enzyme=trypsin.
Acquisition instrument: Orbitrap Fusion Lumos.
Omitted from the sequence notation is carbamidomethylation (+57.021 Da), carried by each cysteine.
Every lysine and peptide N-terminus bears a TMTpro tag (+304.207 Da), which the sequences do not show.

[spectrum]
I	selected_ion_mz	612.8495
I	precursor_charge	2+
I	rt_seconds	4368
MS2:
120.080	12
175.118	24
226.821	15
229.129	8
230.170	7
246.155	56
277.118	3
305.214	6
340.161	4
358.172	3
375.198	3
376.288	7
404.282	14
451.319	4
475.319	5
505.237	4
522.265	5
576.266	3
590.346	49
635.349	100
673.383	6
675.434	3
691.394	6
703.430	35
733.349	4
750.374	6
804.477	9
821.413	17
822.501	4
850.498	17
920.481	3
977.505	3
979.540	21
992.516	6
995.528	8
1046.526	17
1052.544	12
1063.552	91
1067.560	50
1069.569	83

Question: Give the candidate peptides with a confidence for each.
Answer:
1) VADLFEAR (0.99)

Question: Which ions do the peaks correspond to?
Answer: y1 at 175.118; y2 at 246.155; y3 at 375.198; y4 at 522.265; y5 at 635.349; y6 at 750.374; y7 at 821.413; b1 at 404.282; b2 at 475.319; b3 at 590.346; b4 at 703.430; b5 at 850.498; b6 at 979.540; y2-NH3 at 229.129; y3-NH3 at 358.172; y4-NH3 at 505.237; y6-NH3 at 733.349; a1 at 376.288; a4 at 675.434; a5 at 822.501; int. FE at 277.118; imm F at 120.080; intact tag at 305.214